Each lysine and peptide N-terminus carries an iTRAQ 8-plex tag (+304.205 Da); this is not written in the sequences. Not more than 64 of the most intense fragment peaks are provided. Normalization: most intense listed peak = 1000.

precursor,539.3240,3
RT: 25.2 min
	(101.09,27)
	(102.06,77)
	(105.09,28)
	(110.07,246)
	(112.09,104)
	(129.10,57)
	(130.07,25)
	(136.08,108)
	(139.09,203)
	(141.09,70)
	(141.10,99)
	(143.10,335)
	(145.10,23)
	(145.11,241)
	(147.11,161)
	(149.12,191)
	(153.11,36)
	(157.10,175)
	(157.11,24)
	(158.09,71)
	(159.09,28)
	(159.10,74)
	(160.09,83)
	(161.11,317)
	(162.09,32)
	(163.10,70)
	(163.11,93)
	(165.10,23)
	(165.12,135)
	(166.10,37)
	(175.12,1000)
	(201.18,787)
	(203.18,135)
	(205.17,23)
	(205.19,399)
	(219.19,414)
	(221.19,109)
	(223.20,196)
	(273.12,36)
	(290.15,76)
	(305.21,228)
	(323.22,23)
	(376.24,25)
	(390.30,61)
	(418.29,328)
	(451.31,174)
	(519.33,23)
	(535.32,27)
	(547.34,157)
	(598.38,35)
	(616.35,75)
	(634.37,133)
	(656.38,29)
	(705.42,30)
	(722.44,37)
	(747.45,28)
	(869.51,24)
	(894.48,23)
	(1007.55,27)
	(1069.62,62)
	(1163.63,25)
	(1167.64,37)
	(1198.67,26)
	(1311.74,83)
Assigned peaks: {"175.12": "y1", "290.15": "y2", "722.44": "y3", "869.51": "y4", "1069.62": "y6", "535.32": "y6++", "1198.67": "y7", "418.29": "b1", "547.34": "b2", "634.37": "b3", "747.45": "b4", "157.11": "y1-H2O", "158.09": "y1-NH3", "273.12": "y2-NH3", "705.42": "y3-NH3", "616.35": "b3-H2O", "390.30": "a1", "102.06": "immonium E", "112.09": "immonium R-NH3", "305.21": "tag ion"}
Call: IESLFKDR - 99%
PTMs: only the fixed ones; Monoisotopic mass: 1614.9555 Da; Precursor error: -3.3 ppm; Matched intensity: 32%; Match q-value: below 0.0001; Precursor neutral mass: 1614.950 Da

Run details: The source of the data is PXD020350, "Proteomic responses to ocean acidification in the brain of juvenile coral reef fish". organism=Acanthochromis polyacanthus. Sample conditions: material: whole brain; time: juvenile, 5 weeks old; extract: protein, tryptic peptides, SCX fractionated; mixed channels: control and elevated CO2 (short-term, long-term, inter-generational) for sensitive and tolerant parental phenotypes. Peptides were generated by digestion with trypsin. MS/MS acquired on Q Exactive HF.